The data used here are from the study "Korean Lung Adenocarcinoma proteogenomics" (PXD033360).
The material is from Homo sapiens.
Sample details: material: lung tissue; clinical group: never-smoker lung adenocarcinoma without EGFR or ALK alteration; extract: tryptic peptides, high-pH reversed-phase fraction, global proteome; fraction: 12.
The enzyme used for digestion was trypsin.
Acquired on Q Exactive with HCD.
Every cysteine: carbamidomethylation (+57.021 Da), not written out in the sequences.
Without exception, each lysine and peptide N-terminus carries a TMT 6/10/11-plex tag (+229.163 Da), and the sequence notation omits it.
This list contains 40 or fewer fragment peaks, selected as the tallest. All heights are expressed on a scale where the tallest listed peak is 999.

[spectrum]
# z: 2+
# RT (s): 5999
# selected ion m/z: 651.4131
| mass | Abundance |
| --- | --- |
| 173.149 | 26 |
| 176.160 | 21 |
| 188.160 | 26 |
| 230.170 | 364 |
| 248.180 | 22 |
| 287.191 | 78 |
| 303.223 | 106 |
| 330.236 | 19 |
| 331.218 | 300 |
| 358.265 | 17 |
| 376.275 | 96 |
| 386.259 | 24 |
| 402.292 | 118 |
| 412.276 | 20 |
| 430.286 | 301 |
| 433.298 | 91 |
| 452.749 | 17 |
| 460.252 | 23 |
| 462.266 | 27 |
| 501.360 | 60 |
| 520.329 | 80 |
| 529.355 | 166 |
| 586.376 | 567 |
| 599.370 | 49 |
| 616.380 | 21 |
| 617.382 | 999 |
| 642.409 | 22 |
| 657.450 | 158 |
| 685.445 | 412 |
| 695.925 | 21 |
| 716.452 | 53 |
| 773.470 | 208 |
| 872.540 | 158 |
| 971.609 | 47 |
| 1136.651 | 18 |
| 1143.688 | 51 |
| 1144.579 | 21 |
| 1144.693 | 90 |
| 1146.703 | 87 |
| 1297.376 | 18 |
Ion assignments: {"y1 +K": 376.275, "y2 +G": 433.298, "y3 +S": 520.329, "y4 +P": 617.382, "y5 +V": 716.452, "y6 +G": 773.470, "y7 +V": 872.540, "y8 +V": 971.609, "b1 +T": 331.218, "b2 +V": 430.286, "b3 +V": 529.355, "b4 +G": 586.376, "b5 +V": 685.445, "y1-H2O": 358.265, "y4-H2O": 599.370, "b2-H2O": 412.276, "a1": 303.223, "a2": 402.292, "a3": 501.360, "a5": 657.450, "parent-H2O^2": 642.409, "tag ion": 230.170}
Peptide: TVVGVPSGK (99%)
Mods: only the fixed ones; Molecular formula: C53[13C]8H106N12[15N]2O16; Mass error: -0.3 ppm; Intensity explained: 88%; Backbone bonds with an ion: 8 of 8; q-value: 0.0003; From protein: Zinc finger C2HC domain-containing protein 1A (ZC2HC1A, Q96GY0); Protein positions: 199-207; Species: Homo sapiens; Measured neutral mass: 1300.812 Da